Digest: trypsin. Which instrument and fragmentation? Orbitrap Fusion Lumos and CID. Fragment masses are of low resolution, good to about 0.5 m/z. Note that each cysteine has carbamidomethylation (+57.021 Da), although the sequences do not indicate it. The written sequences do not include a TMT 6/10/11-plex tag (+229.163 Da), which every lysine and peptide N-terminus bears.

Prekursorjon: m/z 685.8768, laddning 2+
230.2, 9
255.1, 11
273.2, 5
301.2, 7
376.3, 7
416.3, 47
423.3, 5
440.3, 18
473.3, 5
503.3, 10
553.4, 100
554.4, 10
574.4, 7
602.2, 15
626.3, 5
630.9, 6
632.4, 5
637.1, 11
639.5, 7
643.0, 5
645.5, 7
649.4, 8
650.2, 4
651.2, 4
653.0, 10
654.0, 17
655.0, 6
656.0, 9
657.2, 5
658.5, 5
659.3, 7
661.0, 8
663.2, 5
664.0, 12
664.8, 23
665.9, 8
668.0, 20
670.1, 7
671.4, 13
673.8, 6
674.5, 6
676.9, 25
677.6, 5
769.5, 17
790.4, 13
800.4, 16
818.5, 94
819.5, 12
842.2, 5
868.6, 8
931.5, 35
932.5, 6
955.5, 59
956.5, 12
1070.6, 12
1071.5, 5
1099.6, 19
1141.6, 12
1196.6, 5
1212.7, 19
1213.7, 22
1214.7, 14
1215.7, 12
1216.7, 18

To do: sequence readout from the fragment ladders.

Precursor neutral mass is 1369.739 Da (m/z 685.8768, charge state 2+).

y series, read from the C-terminus, starting from water plus a proton (19.018):
y ion 440.3: +421.3 = residues not identified by this step
y ion 553.4: +113.1 = L/I
y ion 769.5: +216.1 = a gap that could be D + T, or E + S
y ion 868.6: +99.1 = V
y ion 955.5: +86.9 = S
y ion 1070.6: +115.1 = D
Subtracting the last y ion from MH+: 300.1 = A with the terminal +229.16

b ions, from the N-terminus, starting at a proton (1.007):
b1 301.2: +300.2 = A with the terminal +229.16
b2 416.3: +115.1 = D
b3 503.3: +87.0 = S
b4 602.2: +98.9 = V
b6 818.5: +216.3 = a gap that could be D + T, or E + S
b7 931.5: +113.0 = L/I
b9 1099.6: +168.1 = a gap that could be A + P
b10 1196.6: +97.0 = P
End of the b ladder to MH+ - H2O: 156.1 = R

These singly charged ions give only part of the sequence: ADSV{216.3}L{168.1}PR. Leu and Ile weigh the same, so both are written L.

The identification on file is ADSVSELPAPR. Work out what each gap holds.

216.3 = SE (calculated 216.075)
168.1 = PA (calculated 168.090)
Calculated mass 1369.740 Da; observed 1369.739 Da.

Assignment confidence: 0.99
Fragment assignments: 440.3 [y4], 553.4 [y5 +L], 769.5 [y7 +SE], 868.6 [y8 +V], 955.5 [y9 +S], 1070.6 [y10 +D], 301.2 [b1 +A], 416.3 [b2 +D], 503.3 [b3 +S], 602.2 [b4 +V], 818.5 [b6 +SE], 931.5 [b7 +L], 1099.6 [b9 +PA], 1196.6 [b10 +P], 255.1 [y2-NH3], 423.3 [y4-NH3], 671.4 [b5-H2O], 800.4 [b6-H2O], 273.2 [a1], 574.4 [a4], 676.9 [precursor-H2O++], 554.4 [y5 isotope], 819.5 [b6 isotope], 932.5 [b7 isotope], 956.5 [y9 isotope], 1071.5 [y10 isotope]